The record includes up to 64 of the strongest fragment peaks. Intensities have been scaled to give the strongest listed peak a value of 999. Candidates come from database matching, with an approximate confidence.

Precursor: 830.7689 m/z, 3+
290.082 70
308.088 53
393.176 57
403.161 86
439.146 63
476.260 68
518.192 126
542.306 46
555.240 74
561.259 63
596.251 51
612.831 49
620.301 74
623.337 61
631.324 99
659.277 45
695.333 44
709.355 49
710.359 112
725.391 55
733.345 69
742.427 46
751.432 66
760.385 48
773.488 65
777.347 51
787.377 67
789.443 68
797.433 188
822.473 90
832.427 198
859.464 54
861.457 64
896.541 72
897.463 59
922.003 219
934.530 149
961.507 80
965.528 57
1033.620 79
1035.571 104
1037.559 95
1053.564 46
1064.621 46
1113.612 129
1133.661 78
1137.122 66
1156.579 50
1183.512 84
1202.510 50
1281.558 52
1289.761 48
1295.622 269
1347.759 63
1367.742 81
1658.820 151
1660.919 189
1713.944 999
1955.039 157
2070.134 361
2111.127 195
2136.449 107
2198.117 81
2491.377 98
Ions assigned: {"y8": 934.530, "y9": 1033.620, "y14 2+": 751.432, "y16": 1713.944, "y17 2+": 922.003, "y19": 2070.134, "y19 2+": 1035.571, "b3": 308.088, "b7": 777.347, "y14-H2O 2+": 742.427, "b3-H2O": 290.082, "b4-H2O": 403.161, "b5-NH3": 518.192}
Interpretation: GM[Dioxidation]SLNLEPDNVGVVVFGNDKLIK [40%]; else something unlisted [60%]
Precursor neutral mass: 2489.285 Da

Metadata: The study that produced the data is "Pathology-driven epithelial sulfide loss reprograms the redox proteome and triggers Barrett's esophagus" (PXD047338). The sample analysed here came from Homo sapiens. Conditions of this sample: material: esophageal biopsy. The protease here was trypsin. The data come from timsTOF Pro 2.